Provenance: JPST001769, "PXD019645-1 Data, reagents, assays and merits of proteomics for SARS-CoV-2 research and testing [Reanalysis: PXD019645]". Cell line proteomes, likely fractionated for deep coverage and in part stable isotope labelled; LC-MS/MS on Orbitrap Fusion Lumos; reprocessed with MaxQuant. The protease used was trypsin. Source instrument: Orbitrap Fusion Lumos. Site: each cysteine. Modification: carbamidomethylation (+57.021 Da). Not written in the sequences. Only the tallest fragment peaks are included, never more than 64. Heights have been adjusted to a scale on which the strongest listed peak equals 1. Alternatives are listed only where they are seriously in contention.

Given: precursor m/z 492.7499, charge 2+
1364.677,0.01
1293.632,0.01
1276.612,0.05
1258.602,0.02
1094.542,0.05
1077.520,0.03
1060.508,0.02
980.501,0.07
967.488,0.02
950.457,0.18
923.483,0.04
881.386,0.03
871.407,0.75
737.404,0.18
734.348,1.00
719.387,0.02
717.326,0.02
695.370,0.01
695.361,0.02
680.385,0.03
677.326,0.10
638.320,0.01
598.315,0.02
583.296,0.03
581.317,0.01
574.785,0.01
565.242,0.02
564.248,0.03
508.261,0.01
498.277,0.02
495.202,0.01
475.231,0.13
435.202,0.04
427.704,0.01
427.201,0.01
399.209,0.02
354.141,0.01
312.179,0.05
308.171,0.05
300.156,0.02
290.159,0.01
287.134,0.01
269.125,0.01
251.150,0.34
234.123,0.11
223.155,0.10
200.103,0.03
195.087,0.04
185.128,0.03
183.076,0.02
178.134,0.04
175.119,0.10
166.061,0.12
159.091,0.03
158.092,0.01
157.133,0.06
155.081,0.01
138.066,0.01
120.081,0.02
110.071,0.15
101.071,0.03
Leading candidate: LHGLEMER [near certain]
Precursor mass error: -0.6 ppm
Intensity explained: 63%
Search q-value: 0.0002
Peak identities:
- 734.348: y6
- 871.407: y7
- 251.150: b2
- 110.071: immonium H
- 223.155: a2
- 175.119: y1
- 677.326: y5
- 308.171: b3
- 435.202: y3
- 195.087: int. HG
- 564.248: y4
- 717.326: y6-17
- 300.156: int. GLE
- 290.159: b3-18
- 287.134: y2-17
- 158.092: y1-17
- 427.704: y7-18^2+ 13C
- 427.201: y7-18^2+